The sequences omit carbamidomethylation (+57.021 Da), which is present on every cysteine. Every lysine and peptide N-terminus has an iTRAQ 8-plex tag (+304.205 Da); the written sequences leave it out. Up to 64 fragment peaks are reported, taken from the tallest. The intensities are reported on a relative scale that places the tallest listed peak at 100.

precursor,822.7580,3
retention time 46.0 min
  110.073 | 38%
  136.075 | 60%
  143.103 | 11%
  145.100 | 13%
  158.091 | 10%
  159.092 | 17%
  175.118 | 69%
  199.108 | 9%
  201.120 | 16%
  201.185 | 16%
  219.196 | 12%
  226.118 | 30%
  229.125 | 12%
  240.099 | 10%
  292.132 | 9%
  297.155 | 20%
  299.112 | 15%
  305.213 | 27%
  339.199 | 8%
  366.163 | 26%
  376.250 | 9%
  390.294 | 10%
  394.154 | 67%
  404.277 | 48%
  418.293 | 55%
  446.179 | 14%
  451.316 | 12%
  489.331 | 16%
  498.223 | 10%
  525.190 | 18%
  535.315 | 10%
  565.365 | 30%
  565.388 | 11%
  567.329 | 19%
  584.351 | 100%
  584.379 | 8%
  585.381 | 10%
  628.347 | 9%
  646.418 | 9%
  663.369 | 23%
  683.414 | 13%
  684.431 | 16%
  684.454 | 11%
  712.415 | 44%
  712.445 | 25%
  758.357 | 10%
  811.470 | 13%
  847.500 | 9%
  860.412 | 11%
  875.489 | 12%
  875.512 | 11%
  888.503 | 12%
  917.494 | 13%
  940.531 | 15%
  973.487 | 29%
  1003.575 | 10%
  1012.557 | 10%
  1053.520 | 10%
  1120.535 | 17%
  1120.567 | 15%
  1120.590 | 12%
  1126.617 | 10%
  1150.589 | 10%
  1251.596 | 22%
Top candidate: IFFYQSSYDAEQVPQALR
Confidence in the match: 0.99
Modifications: only the fixed ones
Elemental formula: C107[13C]7H168N27[15N]O33
Monoisotopic mass: 2465.2534 Da
Precursor mass error: -0.5 ppm
Explained intensity: 40%
Backbone bonds with an ion: 10 of 17
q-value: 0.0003
Protein: Neutrophil cytosolic factor 4 (FAM151B, A0ABI8AB94)
Observed mass: 2465.252 Da
Peak identities: 136.075 immonium Y, 158.091 y1-NH3, 175.118 y1, 297.155 int. PQA, 305.213 tag ion, 390.294 a1, 418.293 b1, 565.365 b2, 567.329 y5-NH3, 584.351 y5, 683.414 y6, 684.431 a3, 712.445 b3, 811.470 y7, 847.500 a4, 875.489 b4, 940.531 y8, 1003.575 b5

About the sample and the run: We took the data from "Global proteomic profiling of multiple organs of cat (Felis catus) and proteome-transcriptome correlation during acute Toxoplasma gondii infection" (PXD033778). Sample: Felis catus. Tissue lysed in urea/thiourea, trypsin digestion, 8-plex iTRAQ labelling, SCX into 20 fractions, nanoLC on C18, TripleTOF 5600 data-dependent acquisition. The sample: time: 7 days post-infection. Cleavage enzyme: trypsin. MS instrument: TripleTOF 5600.